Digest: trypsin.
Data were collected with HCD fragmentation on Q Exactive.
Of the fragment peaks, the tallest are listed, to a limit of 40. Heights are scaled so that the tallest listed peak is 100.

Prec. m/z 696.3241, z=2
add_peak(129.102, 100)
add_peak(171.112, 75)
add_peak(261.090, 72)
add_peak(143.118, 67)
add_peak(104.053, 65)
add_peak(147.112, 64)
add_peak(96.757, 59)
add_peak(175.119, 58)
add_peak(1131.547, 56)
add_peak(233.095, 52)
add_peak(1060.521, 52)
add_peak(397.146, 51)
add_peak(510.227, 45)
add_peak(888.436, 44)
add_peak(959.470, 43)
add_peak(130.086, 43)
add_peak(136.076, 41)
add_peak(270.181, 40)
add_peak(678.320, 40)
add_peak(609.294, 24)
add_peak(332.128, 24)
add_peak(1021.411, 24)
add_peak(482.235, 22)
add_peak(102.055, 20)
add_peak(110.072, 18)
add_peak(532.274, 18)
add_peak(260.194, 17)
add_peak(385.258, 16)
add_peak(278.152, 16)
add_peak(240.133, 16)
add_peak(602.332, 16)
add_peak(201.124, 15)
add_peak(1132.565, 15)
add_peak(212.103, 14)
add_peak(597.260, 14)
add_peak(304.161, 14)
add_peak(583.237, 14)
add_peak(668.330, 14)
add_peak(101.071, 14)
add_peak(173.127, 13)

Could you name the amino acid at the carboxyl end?
Arginine [R].

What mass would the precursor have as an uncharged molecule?
Multiplying (m/z − 1.00728) by 2 gives a neutral mass of 1390.634 Da.

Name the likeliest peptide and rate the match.
MEATANELVEER, 0.99

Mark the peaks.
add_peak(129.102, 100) [n/a]
add_peak(171.112, 75) [n/a]
add_peak(261.090, 72) [b2]
add_peak(143.118, 67) [n/a]
add_peak(104.053, 65) [imm M]
add_peak(147.112, 64) [n/a]
add_peak(96.757, 59) [n/a]
add_peak(175.119, 58) [y1]
add_peak(1131.547, 56) [y10]
add_peak(233.095, 52) [a2]
add_peak(1060.521, 52) [y9]
add_peak(397.146, 51) [n/a]
add_peak(510.227, 45) [n/a]
add_peak(888.436, 44) [y7]
add_peak(959.470, 43) [y8]
add_peak(130.086, 43) [n/a]
add_peak(136.076, 41) [n/a]
add_peak(270.181, 40) [n/a]
add_peak(678.320, 40) [n/a]
add_peak(609.294, 24) [n/a]
add_peak(332.128, 24) [b3]
add_peak(1021.411, 24) [n/a]
add_peak(482.235, 22) [n/a]
add_peak(102.055, 20) [imm E]
add_peak(110.072, 18) [n/a]
add_peak(532.274, 18) [y4]
add_peak(260.194, 17) [n/a]
add_peak(385.258, 16) [n/a]
add_peak(278.152, 16) [n/a]
add_peak(240.133, 16) [n/a]
add_peak(602.332, 16) [n/a]
add_peak(201.124, 15) [n/a]
add_peak(1132.565, 15) [n/a]
add_peak(212.103, 14) [n/a]
add_peak(597.260, 14) [n/a]
add_peak(304.161, 14) [y2]
add_peak(583.237, 14) [n/a]
add_peak(668.330, 14) [n/a]
add_peak(101.071, 14) [n/a]
add_peak(173.127, 13) [n/a]